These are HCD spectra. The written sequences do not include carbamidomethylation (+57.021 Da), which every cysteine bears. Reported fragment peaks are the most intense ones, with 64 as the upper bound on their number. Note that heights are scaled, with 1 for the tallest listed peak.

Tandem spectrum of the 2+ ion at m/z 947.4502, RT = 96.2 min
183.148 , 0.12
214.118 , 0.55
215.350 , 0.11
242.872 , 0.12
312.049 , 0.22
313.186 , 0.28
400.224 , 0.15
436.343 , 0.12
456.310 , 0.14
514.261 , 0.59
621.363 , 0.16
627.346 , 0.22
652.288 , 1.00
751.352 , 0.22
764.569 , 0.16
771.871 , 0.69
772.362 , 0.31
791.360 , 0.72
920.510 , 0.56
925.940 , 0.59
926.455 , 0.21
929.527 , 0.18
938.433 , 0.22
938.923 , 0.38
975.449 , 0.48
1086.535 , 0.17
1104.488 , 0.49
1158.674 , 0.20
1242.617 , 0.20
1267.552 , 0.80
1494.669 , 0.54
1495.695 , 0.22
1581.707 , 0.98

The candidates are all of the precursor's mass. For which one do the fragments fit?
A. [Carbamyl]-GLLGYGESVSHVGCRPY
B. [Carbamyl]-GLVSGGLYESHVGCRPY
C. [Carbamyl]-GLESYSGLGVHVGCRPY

Candidate B: [Carbamyl]-GLVSGGLYESHVGCRPY.

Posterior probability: 0.99
Fragment assignments: 652.29 (y5); 751.35 (y6); 975.45 (y8); 1104.49 (y9); 1267.55 (y10); 1494.67 (y13); 1581.71 (y14); 791.36 (y14++); 214.12 (b2); 313.19 (b3); 400.22 (b4); 514.26 (b6); 627.35 (b7); 1242.62 (b12); 938.43 (prec-H2O++)